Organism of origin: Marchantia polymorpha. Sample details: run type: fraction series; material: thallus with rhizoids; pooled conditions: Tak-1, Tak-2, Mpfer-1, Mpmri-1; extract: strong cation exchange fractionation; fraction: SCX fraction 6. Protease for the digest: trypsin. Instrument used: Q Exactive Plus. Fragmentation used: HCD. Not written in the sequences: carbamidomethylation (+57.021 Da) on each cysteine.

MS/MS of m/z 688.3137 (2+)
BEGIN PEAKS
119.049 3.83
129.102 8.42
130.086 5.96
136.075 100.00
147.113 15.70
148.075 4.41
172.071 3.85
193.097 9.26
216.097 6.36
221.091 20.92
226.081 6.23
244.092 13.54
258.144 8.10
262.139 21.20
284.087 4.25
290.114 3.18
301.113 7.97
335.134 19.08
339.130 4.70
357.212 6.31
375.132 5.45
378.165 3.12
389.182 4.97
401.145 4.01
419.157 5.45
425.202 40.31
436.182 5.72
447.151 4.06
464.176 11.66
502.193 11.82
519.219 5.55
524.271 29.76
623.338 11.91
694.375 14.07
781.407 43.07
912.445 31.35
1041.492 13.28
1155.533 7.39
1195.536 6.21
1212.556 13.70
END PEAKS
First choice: YGNEMSAVVYDK, near certain
Modified residues: none
Intensity explained: 93%
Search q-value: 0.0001
Protein match: Lipoxygenase (AXG93_2507s1220, A0A176W5K5)
Location: 704-715
Measured neutral mass: 1374.613 Da
Residues the ladder does not order: none
Ions assigned: 129.102 = y(1)-H2O, 130.086 = y(1)-NH3, 136.075 = Imm-Y, 147.113 = y(1), 172.071 = internal GN, 193.097 = a(2), 216.097 = internal NE-CO, 221.091 = b(2), 226.081 = internal NE-H2O, 244.092 = internal NE, 258.144 = internal SAV, 262.139 = y(2), 290.114 = internal MSA, 301.113 = internal GNE, 335.134 = b(3), 357.212 = internal SAVV, 375.132 = internal NEM, 378.165 = internal VYD, 389.182 = internal MSAV, 419.157 = internal EMSA, 425.202 = y(3), 436.182 = a(4), 447.151 = b(4)-NH3, 464.176 = b(4), 524.271 = y(4), 623.338 = y(5), 694.375 = y(6), 781.407 = y(7), 912.445 = y(8), 1041.492 = y(9), 1155.533 = y(10), 1195.536 = y(11)-NH3, 1212.556 = y(11)